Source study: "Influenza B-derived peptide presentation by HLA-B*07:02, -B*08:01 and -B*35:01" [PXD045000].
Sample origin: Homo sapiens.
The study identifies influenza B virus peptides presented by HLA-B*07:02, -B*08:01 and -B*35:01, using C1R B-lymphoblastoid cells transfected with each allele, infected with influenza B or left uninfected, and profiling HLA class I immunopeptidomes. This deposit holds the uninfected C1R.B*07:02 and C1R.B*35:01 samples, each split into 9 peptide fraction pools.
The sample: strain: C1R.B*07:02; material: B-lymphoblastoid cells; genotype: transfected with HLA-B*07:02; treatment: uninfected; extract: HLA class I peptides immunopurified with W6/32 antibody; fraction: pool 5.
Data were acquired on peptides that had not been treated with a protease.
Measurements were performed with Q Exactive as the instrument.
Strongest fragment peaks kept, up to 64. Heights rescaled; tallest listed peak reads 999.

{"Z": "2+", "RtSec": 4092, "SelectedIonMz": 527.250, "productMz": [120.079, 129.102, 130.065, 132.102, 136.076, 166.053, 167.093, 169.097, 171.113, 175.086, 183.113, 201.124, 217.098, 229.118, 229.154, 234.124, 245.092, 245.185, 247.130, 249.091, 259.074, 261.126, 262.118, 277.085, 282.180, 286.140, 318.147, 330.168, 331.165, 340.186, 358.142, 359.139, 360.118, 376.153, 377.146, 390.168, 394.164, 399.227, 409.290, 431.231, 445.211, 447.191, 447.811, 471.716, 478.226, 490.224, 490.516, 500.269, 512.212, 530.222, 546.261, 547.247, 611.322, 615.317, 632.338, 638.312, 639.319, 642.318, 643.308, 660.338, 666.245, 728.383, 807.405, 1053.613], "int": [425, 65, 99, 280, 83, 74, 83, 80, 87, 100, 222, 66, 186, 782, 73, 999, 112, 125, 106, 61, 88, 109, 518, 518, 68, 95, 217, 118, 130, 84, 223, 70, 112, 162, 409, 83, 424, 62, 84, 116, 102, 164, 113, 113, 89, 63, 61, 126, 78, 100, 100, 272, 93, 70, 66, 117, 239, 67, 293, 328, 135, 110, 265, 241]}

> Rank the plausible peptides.
NFDIGLM(ox)EV [0.99]

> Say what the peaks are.
imm. F at 120.08 | int IG at 171.11 | y2-H2O at 229.12 | a2 at 234.12 | b2-NH3 at 245.09 | y2 at 247.13 | int M(ox)E-CO at 249.09 | int M(ox)E-H2O at 259.07 | int LM(ox) at 261.13 | b2 at 262.12 | int M(ox)E at 277.09 | int DIG at 286.14 | int GLM(ox) at 318.15 | y3-CH4SO at 330.17 | b3-H2O at 359.14 | b3-NH3 at 360.12 | y3-H2O at 376.15 | b3 at 377.15 | int LM(ox)E at 390.17 | y3 at 394.16 | int DIGL at 399.23 | int IGLM(ox) at 431.23 | int GLM(ox)E at 447.19 | b4 at 490.22 | y5-CH4SO at 500.27 | b5-NH3 at 530.22 | y5-H2O at 546.26 | b5 at 547.25 | a6 at 632.34 | b6-H2O at 642.32 | b6-NH3 at 643.31 | b6 at 660.34 | y7-CH4SO at 728.38

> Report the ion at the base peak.
The identity of the m/z 234.124 peak is a2: the first 2 residues (NF), charge 1+, minus CO.

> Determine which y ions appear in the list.
y2 and y3.

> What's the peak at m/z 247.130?
Peak at m/z 247.130, assigned y2: the last 2 residues (EV), charge 1+.

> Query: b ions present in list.
b2, b3, b4, b5 and b6.